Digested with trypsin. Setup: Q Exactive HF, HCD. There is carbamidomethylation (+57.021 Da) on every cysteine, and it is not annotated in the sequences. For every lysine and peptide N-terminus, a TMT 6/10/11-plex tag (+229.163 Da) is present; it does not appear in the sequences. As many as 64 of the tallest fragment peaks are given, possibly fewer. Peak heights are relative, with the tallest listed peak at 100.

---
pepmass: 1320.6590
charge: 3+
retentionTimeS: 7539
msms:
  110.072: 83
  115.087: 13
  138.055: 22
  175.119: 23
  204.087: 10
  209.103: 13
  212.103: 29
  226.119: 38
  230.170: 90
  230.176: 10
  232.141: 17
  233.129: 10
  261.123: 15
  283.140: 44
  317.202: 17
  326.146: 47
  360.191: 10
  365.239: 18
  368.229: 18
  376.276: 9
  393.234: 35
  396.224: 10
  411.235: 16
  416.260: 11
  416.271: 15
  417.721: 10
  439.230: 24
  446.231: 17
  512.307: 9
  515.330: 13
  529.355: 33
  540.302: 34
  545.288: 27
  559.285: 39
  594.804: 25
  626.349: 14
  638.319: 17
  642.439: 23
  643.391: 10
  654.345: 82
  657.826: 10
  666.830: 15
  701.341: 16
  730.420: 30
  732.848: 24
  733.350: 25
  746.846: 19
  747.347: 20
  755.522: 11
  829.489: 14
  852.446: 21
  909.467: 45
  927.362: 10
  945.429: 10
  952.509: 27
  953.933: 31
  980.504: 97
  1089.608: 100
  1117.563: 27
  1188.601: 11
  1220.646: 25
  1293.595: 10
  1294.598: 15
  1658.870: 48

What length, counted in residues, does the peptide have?
Its length is 35 residues.

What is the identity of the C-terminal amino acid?
R (arginine).

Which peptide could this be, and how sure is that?
YFNPTGAHASGCIGEDPQGIPNNLMPYVSQVAIGR (99%)

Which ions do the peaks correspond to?
175.119 [y1]; 232.141 [y2]; 416.260 [y4]; 515.330 [y5]; 643.391 [y6]; 730.420 [y7]; 829.489 [y8]; 1089.608 [y10]; 1220.646 [y11]; 1658.870 [y15]; 393.234 [b1]; 540.302 [b2]; 654.345 [b3]; 852.446 [b5]; 909.467 [b6]; 980.504 [b7]; 1117.563 [b8]; 559.285 [b8++]; 1188.601 [b9]; 594.804 [b9++]; 638.319 [b10++]; 666.830 [b11++]; 746.846 [b12++]; 953.933 [b16++]; 657.826 [b11-H2O++]; 945.429 [b16-NH3++]; 365.239 [a1]; 512.307 [a2]; 626.349 [a3]; 952.509 [a7]; 209.103 [int. AH]; 212.103 [int. NP]; 226.119 [int. PQ]; 233.129 [int. PY-CO]; 261.123 [int. PY]; 283.140 [int. PQG]; 326.146 [int. PNN]; 360.191 [int. PYV]; 396.224 [int. PQGI]; 439.230 [int. IPNN]; 110.072 [immonium H]; 230.170 [intact tag]; 747.347 [b12++ isotope]

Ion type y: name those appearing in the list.
y1, y2, y4, y5, y6, y7, y8, y10, y11 and y15.

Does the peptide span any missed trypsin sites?
No missed sites.

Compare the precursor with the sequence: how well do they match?
The computed m/z is 1320.6505; the error is therefore +6.4 ppm.